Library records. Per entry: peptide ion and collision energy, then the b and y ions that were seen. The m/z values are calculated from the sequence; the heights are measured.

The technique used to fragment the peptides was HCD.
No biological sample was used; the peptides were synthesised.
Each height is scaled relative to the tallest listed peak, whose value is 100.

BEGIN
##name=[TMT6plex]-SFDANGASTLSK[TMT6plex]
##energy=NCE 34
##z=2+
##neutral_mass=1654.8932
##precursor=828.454
│ m/z │ abundance │ Ion │
│ 579.2976 │ 100.0 │ b3 │
│ 1077.6101 │ 54.0 │ y9 │
│ 463.3078 │ 40.0 │ y2 │
│ 376.2757 │ 29.0 │ y1 │
│ 317.2022 │ 22.0 │ b1 │
│ 650.3347 │ 21.0 │ b4 │
│ 821.3991 │ 21.0 │ b6 │
│ 764.4716 │ 19.0 │ y5 │
│ 892.5301 │ 17.0 │ y7 │
│ 1193.6000 │ 16.0 │ b10 │
│ 1006.5731 │ 14.0 │ y8 │
│ 576.3918 │ 12.0 │ y3 │
│ 464.2707 │ 11.0 │ b2 │
│ 677.4395 │ 11.0 │ y4 │
│ 835.5087 │ 11.0 │ y6 │
│ 1080.5159 │ 11.0 │ b9 │
│ 1192.6371 │ 11.0 │ y10 │
│ 979.4683 │ 9.0 │ b8 │
END

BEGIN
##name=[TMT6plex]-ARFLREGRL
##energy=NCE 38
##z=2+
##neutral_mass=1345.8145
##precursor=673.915
│ m/z │ abundance │ Ion │
│ 608.3672 │ 100.0 │ b8++ │
│ 345.2245 │ 14.7 │ y3 │
│ 873.5620 │ 5.3 │ b5 │
│ 474.2671 │ 4.0 │ y4 │
│ 530.3167 │ 4.0 │ b7++ │
│ 288.2030 │ 2.7 │ y2 │
│ 301.2073 │ 2.7 │ b1 │
│ 457.3084 │ 2.7 │ b2 │
│ 890.5207 │ 2.7 │ y7 │
│ 1002.6046 │ 2.7 │ b6 │
│ 1059.6261 │ 2.7 │ b7 │
│ 437.2846 │ 1.3 │ b5++ │
END

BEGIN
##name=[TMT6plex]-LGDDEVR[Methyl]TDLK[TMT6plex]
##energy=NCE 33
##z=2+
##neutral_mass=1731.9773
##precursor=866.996
│ m/z │ abundance │ Ion │
│ 489.3598 │ 100.0 │ y2 │
│ 609.8482 │ 85.0 │ y8++ │
│ 622.8196 │ 68.0 │ b9++ │
│ 1244.6320 │ 60.0 │ b9 │
│ 552.3347 │ 52.0 │ y7++ │
│ 515.3027 │ 47.0 │ b3 │
│ 630.3297 │ 41.0 │ b4 │
│ 487.8134 │ 27.0 │ y6++ │
│ 1103.6622 │ 25.0 │ y7 │
│ 376.2757 │ 24.0 │ y1 │
│ 974.6196 │ 24.0 │ y6 │
│ 759.3722 │ 22.0 │ b5 │
│ 1218.6891 │ 22.0 │ y8 │
│ 343.2543 │ 15.0 │ b1 │
│ 1390.7375 │ 12.0 │ y10 │
│ 679.3617 │ 10.0 │ b10++ │
│ 875.5512 │ 8.0 │ y5 │
END